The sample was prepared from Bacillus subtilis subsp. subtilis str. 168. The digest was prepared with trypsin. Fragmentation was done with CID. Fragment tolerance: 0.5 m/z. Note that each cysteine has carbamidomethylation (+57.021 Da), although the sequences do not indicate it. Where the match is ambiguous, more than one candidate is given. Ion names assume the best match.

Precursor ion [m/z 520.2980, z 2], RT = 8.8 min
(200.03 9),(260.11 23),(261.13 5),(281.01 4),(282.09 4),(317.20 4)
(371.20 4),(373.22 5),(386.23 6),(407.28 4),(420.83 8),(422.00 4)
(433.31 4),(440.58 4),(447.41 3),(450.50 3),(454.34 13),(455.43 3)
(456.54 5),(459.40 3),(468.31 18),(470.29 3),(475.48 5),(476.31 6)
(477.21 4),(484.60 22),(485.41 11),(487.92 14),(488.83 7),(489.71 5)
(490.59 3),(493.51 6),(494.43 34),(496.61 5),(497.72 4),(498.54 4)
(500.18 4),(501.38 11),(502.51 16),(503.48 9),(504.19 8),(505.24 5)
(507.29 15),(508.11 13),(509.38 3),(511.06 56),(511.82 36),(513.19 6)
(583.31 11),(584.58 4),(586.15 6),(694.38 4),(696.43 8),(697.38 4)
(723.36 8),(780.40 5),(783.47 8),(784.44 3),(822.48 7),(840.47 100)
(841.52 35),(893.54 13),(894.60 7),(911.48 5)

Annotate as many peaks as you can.
y2 = 260.11; y3 = 317.20; y4 = 454.34; y5 = 583.31; y6 = 696.43; y7 = 783.47; y8 = 840.47; y8^2 = 420.83; b2 = 200.03; b7 = 723.36; b8 = 780.40; b9 = 893.54; y8-H2O = 822.48; precursor-H2O^2 = 511.06; y4+i = 455.43; y6+i = 697.38; y7+i = 784.44; y8+i = 841.52; b9+i = 894.60

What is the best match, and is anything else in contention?
AKGSIEHGLK (prob. 0.99)

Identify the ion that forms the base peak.
m/z 840.47 is labelled y8, which refers to the last 8 residues (GSIEHGLK), charge 1+.

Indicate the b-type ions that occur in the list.
b2, b7, b8 and b9.